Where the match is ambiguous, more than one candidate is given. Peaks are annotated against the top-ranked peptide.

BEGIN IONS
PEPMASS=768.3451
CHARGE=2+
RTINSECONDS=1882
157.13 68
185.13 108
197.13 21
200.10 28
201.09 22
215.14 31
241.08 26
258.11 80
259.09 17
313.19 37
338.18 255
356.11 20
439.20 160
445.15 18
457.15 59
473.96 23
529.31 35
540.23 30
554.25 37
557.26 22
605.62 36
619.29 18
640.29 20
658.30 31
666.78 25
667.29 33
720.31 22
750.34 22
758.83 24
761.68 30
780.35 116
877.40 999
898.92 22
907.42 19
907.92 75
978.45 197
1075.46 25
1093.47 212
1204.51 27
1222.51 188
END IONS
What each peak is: 338.18 (y(2) +YR), 554.25 (y(4) +TD), 780.35 (y(6) +PE), 877.40 (y(7) +P), 439.20 (y(7)²⁺), 978.45 (y(8) +T), 1093.47 (y(9) +D), 1222.51 (y(10) +E), 185.13 (b(2) +LA), 313.19 (b(3) +Q), 557.26 (b(5) +ED), 658.30 (b(6) +T), 1075.46 (y(9)-H2O), 1204.51 (y(10)-H2O), 666.78 (y(11)-H2O²⁺), 540.23 (b(5)-NH3), 640.29 (b(6)-H2O), 157.13 (a(2)), 200.10 (internal-AQ), 258.11 (internal-QE), 667.29 (y(11)-H2O²⁺ iso1)
Top candidate: LAQEDTPPETDYR isolated at M+1 - 90%
Modifications: none; Molecular formula: C65H99N17O26; Source protein: Ubiquitin carboxyl-terminal hydrolase 25 (USP25, Q9UHP3); Residues: 791-803

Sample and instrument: Origin (species): Homo sapiens. Digestion: trypsin. Fragmented by HCD.